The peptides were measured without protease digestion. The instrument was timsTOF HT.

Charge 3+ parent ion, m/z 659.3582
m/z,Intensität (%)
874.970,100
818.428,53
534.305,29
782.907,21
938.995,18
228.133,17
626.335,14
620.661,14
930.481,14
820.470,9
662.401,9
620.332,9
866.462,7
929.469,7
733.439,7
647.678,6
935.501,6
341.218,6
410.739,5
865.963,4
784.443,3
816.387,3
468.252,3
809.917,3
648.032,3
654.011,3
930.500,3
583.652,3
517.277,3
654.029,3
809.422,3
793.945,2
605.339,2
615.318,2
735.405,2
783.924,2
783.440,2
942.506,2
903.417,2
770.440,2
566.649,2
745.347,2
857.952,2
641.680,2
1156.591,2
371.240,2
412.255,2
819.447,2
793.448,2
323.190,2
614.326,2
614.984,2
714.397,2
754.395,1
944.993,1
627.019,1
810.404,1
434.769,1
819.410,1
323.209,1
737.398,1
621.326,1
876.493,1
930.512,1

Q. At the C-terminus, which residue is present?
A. Tyrosine (Y).

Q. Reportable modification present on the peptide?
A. No, nothing to report.

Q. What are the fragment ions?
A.
- b(2), 228.133
- y(5)-NH3²⁺, 323.190
- b(3)-H2O, 323.209
- b(3), 341.218
- y(7)²⁺, 410.739
- b(4), 412.255
- y(8)²⁺, 468.252
- y(4)-NH3, 517.277
- y(4), 534.305
- y(16)³⁺, 583.652
- y(17)³⁺, 626.335
- y(5), 662.401
- y(6), 733.439
- y(13)²⁺, 754.395
- y(14)²⁺, 782.907
- y(15)-H2O²⁺, 809.422
- y(15)-NH3²⁺, 809.917
- y(15)²⁺, 818.428
- y(7), 820.470
- y(16)-H2O²⁺, 865.963
- y(16)-NH3²⁺, 866.462
- y(16)²⁺, 874.970
- y(17)-NH3²⁺, 930.481
- y(8), 935.501
- y(17)²⁺, 938.995
- b(9), 942.506
- b(11), 1156.591

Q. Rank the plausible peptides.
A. VQLAGTRESVDSAKPRVY
Conf.: almost certain, 99%